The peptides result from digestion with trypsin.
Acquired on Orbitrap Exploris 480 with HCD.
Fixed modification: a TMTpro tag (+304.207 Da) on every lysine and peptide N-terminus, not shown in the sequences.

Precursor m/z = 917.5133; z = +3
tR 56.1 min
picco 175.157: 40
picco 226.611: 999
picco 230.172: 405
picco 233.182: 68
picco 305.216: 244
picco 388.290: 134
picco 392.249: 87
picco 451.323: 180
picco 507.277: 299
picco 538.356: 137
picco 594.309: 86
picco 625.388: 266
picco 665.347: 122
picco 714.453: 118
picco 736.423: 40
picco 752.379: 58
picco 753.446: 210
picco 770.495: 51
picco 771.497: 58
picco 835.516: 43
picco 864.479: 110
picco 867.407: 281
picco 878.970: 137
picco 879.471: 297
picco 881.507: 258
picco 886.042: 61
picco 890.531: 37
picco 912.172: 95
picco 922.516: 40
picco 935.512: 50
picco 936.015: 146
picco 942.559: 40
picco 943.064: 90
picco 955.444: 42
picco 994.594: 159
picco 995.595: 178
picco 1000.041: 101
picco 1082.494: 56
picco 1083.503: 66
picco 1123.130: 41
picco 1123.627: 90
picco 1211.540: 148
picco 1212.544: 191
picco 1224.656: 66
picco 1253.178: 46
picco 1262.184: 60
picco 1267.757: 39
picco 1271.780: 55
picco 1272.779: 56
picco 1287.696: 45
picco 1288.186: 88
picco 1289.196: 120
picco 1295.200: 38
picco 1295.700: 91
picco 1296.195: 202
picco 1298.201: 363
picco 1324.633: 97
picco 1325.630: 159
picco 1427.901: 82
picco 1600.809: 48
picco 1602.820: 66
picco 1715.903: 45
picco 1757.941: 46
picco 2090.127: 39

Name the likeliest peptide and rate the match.
SDSASDSQEIKIQQSSK
Assignment confidence: 99%
Other possibilities: -

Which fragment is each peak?
tag ion (305.216) | b(1) (392.249) | y(1) (451.323) | b(2) (507.277) | y(2) (538.356) | b(3) (594.309) | y(3) (625.388) | b(4) (665.347) | y(4)-NH3 (736.423) | b(5) (752.379) | y(4) (753.446) | y(8)^2 (770.495) | y(5)-NH3 (864.479) | b(6) (867.407) | b(11)^2 (878.970) | y(5) (881.507) | y(10)-NH3^2 (890.531) | b(12)^2 (935.512) | y(11)^2 (942.559) | y(6) (994.594) | y(6) isotope (995.595) | b(8) (1082.494) | b(8) isotope (1083.503) | b(9) (1211.540) | b(9) isotope (1212.544) | b(10) (1324.633)

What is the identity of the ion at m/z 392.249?
The peak at m/z 392.249 belongs to b(1), i.e. the first residue (S), charge 1+.

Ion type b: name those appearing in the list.
b1, b2, b3, b4, b5, b6, b8, b9, b10, b11 and b12.

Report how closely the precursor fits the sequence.
The mass error is +9.6 ppm, as the calculated m/z is 917.5045.